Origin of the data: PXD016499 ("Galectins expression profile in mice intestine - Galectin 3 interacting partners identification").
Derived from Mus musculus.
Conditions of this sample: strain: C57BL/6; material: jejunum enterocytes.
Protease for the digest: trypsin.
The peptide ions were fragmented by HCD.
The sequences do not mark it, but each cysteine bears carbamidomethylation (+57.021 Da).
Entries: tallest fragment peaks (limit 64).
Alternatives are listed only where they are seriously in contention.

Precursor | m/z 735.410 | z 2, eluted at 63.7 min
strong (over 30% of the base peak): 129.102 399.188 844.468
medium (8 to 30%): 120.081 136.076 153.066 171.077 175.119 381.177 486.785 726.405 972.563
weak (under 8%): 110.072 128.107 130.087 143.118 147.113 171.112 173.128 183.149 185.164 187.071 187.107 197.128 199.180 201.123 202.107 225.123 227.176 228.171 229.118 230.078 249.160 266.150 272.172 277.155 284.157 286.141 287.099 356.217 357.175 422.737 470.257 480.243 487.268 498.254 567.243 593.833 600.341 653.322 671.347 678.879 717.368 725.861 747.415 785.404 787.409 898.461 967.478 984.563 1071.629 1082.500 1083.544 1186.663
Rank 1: [+42.0106]-AGLDVKPFITNPR (confidence 0.85)
Mods: acetylation on the N-terminus | Backbone bonds with an ion: 11 of 12 | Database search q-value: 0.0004 | Protein match: Aspartoacylase (Aspa, Q8R3P0) | Protein's organism: Mus musculus | Stretches of unproven order: T10-N11
Fragment ions: 120.081 [Imm-F], 143.118 [internal-GL-CO], 153.066 [b2-H2O+], 171.077 [b2+], 171.112 [internal-GL], 175.119 [y1+], 201.123 [internal-LD-CO], 228.171 [internal-VK], 229.118 [internal-LD], 266.150 [b3-H2O+], 272.172 [y2+], 284.157 [b3+], 286.141 [internal-GLD], 381.177 [b4-H2O+], 399.188 [b4+], 422.737 [y7++], 480.243 [b5-H2O+], 486.785 [y8++], 487.268 [y4+], 498.254 [b5+], 593.833 [y10++], 600.341 [y5+], 678.879 [y12++], 726.405 [parent-H2O++], 747.415 [y6+], 844.468 [y7+], 972.563 [y8+], 1071.629 [y9+], 1186.663 [y10+]